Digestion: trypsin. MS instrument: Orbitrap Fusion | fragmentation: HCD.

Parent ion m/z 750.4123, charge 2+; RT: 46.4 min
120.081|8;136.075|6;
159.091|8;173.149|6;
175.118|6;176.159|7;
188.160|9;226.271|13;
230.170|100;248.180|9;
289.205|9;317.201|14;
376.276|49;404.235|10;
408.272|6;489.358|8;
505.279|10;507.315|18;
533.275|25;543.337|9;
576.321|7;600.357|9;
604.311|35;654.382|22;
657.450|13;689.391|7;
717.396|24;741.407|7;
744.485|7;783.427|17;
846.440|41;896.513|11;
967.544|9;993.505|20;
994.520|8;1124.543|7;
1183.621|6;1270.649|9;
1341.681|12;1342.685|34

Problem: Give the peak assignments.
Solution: 230.170 (whole tag) | 376.276 (y_1) | 846.440 (b_6) | 604.311 (b_4) | 533.275 (b_3) | 717.396 (b_5) | 654.382 (y_3) | 993.505 (b_7) | 507.315 (y_2) | 783.427 (y_4) | 317.201 (b_1) | 896.513 (y_5) | 505.279 (a_3) | 404.235 (b_2) | 289.205 (a_1) | 967.544 (y_6) | 120.081 (immonium F) | 576.321 (a_4) | 1124.543 (b_8) | 741.407 (prec-H2O^2+) | 1183.621 (y_8)

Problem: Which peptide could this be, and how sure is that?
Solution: [+229.1629]-SSEALEFMK[+229.1629] - 0.99

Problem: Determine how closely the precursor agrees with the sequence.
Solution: The calculated m/z equals 750.4126; accordingly, the error equals -0.4 ppm.

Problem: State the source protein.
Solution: BSD domain-containing protein 1 (BSDC1, Q9NW68), residues 25 to 33.

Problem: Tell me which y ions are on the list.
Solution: y1, y2, y3, y4, y5, y6 and y8.

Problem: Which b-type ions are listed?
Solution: b1, b2, b3, b4, b5, b6, b7 and b8.